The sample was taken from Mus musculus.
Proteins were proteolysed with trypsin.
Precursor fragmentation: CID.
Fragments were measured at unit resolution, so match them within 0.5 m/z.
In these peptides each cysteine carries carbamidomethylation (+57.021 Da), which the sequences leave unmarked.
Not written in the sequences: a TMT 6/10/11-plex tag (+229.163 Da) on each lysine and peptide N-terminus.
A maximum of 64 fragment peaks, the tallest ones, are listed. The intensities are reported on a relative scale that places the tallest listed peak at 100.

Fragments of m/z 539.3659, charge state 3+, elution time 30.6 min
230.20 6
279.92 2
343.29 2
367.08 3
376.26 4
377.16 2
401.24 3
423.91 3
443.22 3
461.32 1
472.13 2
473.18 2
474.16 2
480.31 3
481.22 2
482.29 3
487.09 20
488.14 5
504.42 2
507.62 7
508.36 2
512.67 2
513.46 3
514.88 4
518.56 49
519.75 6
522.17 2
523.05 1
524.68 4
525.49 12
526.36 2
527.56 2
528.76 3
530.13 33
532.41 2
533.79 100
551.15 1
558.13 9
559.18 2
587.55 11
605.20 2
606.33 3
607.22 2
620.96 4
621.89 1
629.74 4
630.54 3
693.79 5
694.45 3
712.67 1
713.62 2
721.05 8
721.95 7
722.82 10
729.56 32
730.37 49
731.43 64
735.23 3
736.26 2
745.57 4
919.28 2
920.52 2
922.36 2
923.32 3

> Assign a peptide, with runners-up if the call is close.
GRDVILKK
Confidence in the match: 99%

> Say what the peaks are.
ion	m/z
precursor-H2O+++	533.79
y5++	530.13
y6++	587.55
b3	558.13
b7++	620.96
y1	376.26
y4++	480.31
b2	443.22
b3 M+1	559.18

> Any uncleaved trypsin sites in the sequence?
After R2 and K7; 2 in total.